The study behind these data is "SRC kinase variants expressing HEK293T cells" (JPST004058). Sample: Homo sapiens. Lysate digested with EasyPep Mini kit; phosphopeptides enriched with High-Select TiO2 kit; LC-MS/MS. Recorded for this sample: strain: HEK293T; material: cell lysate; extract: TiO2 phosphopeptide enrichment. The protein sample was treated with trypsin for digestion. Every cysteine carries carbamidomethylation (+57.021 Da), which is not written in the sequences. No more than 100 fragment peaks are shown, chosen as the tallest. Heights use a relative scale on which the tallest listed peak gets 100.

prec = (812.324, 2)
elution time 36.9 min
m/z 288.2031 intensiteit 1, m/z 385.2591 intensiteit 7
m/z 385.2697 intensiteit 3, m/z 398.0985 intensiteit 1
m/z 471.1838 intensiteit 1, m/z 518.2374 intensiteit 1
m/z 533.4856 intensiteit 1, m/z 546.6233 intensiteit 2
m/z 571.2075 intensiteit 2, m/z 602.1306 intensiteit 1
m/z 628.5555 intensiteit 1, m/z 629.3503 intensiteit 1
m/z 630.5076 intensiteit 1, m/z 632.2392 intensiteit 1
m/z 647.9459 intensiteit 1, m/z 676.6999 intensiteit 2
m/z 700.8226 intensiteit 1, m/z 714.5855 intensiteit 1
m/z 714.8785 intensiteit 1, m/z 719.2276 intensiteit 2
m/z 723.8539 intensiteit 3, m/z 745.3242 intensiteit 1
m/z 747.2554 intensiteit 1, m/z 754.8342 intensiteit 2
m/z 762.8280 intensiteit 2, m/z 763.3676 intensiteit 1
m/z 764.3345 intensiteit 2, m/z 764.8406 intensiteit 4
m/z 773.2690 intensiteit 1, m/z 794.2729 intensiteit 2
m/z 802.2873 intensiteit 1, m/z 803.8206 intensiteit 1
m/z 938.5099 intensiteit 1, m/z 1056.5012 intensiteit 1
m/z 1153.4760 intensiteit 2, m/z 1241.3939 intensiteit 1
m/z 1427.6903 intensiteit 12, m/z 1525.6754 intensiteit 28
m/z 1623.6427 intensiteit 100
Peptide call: RFS(ph)S(ph)EDLEDPLR
Conf.: fairly confident, 90%
Mods: phosphorylation on S3 and phosphorylation on S4
Formula: C62H100N18O29P2
Calculated mass: 1622.6379 Da
Intensity explained: 57%
Neutral mass: 1622.633 Da
Stretches of unproven order: R1-S3, S4-D9, L11-R12
Fragment ions: 288.2031 [y2]; 385.2591 [y3]; 1153.4760 [y9]; 471.1838 [b3]; 571.2075 [b9-H3PO4(2+)]; 803.8206 [precursor-NH3(2+)]; 1623.6427 [precursor]